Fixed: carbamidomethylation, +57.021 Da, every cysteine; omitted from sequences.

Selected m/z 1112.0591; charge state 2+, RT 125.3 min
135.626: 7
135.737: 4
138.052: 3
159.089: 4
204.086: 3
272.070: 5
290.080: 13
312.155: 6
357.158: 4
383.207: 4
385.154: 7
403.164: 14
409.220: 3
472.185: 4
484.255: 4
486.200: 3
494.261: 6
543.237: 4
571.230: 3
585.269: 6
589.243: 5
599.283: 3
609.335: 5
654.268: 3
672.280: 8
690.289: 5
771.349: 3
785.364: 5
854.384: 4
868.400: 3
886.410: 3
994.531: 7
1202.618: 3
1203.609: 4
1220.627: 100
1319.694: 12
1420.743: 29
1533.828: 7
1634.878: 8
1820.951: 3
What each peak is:
  1220.63 y11
  1420.74 y13
  403.16 b3
  290.08 b2
  1319.69 y12
  672.28 b5-18
  1634.88 y15
  385.15 b3-18
  1533.83 y14
  994.53 y9
  589.24 b4
  785.36 b6-18
  272.07 b2-18
  609.34 y5
  690.29 b5
  159.09 immonium W
  1203.61 y11-17
  571.23 b4-18
  409.22 y3
  886.41 b7-18
  1820.95 y16
  1202.62 y11-18
Putative peptide: ECIWTITVPEGQTVSLSFR - 99%
Monoisotopic mass: 2222.1042 Da
Bonds covered: 10 of 18
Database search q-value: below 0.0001
Protein: Procollagen C-endopeptidase enhancer 1 (PCOLCE, Q15113)
Taxon: Homo sapiens
Observed mass: 2222.104 Da

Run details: Sample origin: Homo sapiens. Sample conditions: strain: LN308 glioblastoma cell line; material: conditioned medium (secretome); medium: serum-free DMEM; extract: ethanol-precipitated proteins, tryptic digest. Protein digestion was performed with trypsin. Spectra were recorded on Q Exactive using HCD fragmentation.